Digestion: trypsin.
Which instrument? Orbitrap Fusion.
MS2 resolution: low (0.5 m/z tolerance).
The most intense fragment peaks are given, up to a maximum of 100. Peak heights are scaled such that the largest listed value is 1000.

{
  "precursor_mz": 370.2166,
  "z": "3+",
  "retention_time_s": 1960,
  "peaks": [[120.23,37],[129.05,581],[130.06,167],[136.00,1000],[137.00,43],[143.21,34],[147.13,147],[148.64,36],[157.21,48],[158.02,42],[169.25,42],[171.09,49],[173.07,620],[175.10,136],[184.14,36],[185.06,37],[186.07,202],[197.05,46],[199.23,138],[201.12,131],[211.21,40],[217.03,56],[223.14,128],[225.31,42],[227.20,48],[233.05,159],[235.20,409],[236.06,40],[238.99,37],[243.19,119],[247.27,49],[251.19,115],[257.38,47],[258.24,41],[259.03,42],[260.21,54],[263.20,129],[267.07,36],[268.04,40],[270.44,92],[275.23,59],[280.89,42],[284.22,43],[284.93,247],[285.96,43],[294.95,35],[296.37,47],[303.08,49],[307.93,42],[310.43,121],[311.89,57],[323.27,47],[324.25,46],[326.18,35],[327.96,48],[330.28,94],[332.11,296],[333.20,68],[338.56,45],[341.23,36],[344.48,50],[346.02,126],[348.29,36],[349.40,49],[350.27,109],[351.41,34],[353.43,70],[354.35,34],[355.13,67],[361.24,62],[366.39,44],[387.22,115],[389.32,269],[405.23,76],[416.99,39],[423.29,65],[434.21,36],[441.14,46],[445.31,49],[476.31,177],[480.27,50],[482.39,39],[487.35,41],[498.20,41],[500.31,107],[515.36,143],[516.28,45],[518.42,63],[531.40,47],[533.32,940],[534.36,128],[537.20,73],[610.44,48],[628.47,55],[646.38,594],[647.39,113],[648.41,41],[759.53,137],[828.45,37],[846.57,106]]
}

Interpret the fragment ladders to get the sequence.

The precursor appears at m/z 370.2166 with charge 3+; its neutral mass is 1107.628 Da.

y series from the C-terminal end, starting value H2O + H+ (19.018):
y1 147.13: +128.11 = K/Q
y2 275.23: +128.10 = K/Q
y? 389.32: +114.09 = tentatively N, or G + G
y? 476.31: +86.99 = S
y? 533.32: +57.01 = G
y? 646.38: +113.06 = L/I
y? 759.53: +113.15 = L/I
y? 846.57: +87.04 = S
Spacing between the final y ion and MH+: 262.07 = perhaps D + F, or D + M(+15.99), or M + M, or V + Y (order unknown)

b-ion ladder, read starting at the N-terminus, from a single proton (1.007):
b2 263.20: +262.19 = perhaps D + F, or D + M(+15.99), or M + M, or V + Y (order unknown)
b3 350.27: +87.07 = S

Together the steps give <262.19>SLLGS<114.09>(K/Q)(K/Q), with each open stretch written as its mass. L stands for leucine or isoleucine, which have the same mass.

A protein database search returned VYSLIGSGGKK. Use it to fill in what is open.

Gap 262.19 -> VY (262.132)
Gap 114.09 -> GG (114.043)
Calculated mass 1107.629 Da; observed 1107.628 Da.

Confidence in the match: near certain, 99%
Peaks accounted for: 129.05 is y1-H2O, 136.00 is immonium Y, 147.13 is y1, 235.20 is a2, 263.20 is b2, 275.23 is y2, 332.11 is y3 or b3-H2O, 350.27 is b3, 351.41 is b3 M+1, 389.32 is y4, 445.31 is b4-H2O, 476.31 is y5, 515.36 is y6-H2O, 533.32 is y6, 534.36 is y6 M+1, 646.38 is y7, 647.39 is y7 M+1, 759.53 is y8, 846.57 is y9